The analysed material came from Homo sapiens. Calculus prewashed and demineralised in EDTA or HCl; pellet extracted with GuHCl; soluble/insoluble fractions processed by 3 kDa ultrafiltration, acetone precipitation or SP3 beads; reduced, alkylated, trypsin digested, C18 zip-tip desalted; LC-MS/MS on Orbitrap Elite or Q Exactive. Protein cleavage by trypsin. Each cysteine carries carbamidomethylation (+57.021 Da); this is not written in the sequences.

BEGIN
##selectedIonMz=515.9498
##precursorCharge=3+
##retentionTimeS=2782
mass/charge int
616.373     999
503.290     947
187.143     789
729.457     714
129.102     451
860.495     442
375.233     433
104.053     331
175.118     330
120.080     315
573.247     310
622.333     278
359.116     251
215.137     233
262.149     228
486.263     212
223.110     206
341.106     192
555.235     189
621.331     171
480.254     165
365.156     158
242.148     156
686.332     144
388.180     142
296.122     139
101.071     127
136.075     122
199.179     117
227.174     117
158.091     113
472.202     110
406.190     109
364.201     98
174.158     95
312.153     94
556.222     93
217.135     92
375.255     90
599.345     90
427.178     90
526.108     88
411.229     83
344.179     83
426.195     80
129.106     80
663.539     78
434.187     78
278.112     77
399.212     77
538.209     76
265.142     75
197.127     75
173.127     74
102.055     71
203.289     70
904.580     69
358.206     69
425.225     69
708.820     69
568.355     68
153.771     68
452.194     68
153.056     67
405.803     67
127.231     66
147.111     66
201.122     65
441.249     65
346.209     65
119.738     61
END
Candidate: TIQ(deam)NDIMLLQLSR (prob. 0.90) / TIQN(deam)DIMLLQLSR (prob. 0.05)
Positional isomers that this scan does not fully resolve.
Formula: C66H116N18O22S
Theoretical neutral mass: 1544.8232 Da
Precursor mass error: +2.8 ppm
Matched intensity: 62%
Backbone bonds with an ion: 10 of 12
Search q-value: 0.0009
Protein match: Cathepsin G (CTSG, P08311)
Residues: 104-116
Protein's organism: Homo sapiens
Measured neutral mass: 1544.828 Da
Order not shown by the fragments: T1-I2, N4-D5
Peak annotations, taking the likeliest candidate:
- y5, 616.373
- y4, 503.290
- a2, 187.143
- y6, 729.457
- y7, 860.495
- y3, 375.233
- imm(M), 104.053
- y1, 175.118
- b5, 573.247
- internal Q(deam)ND, 359.116
- b2, 215.137
- y2, 262.149
- y4-NH3, 486.263
- b5-H2O, 555.235
- internal LQ, 242.148
- b6, 686.332
- imm(Q), 101.071
- internal LL-CO, 199.179
- internal LL, 227.174
- y1-NH3, 158.091
- internal IQ(deam)ND, 472.202
- b5-NH3, 556.222
- y5-NH3, 599.345
- b3, 344.179
- b2-H2O, 197.127
- internal LS-CO, 173.127
- y3-NH3, 358.206
- internal LS, 201.122